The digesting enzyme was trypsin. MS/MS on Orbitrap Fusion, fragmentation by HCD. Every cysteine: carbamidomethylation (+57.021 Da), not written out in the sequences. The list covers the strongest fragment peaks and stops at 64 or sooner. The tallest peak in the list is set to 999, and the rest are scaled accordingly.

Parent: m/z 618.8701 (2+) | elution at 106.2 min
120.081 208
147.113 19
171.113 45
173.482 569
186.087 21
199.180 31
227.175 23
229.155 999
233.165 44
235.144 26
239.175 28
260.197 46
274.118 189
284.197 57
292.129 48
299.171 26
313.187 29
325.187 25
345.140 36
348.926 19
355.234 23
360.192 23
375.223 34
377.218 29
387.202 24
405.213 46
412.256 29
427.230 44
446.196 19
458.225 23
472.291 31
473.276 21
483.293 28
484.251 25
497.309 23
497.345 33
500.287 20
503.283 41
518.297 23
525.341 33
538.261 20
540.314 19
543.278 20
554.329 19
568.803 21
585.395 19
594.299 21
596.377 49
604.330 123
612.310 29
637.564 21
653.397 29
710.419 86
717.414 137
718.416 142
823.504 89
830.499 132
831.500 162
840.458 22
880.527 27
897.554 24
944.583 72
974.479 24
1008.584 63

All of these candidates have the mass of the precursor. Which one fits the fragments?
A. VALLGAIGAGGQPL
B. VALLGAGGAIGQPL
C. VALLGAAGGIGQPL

Answer: C

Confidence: 99%
Ions assigned:
y2	229.155
y10	840.458
b2	171.113
b3	284.197
b6	525.341
b7	596.377
b8	653.397
b9	710.419
b10	823.504
b11	880.527
b12	1008.584
a6	497.345
internal AGG	186.087
internal IGQ	299.171
internal LGAA	313.187
internal ALLG	355.234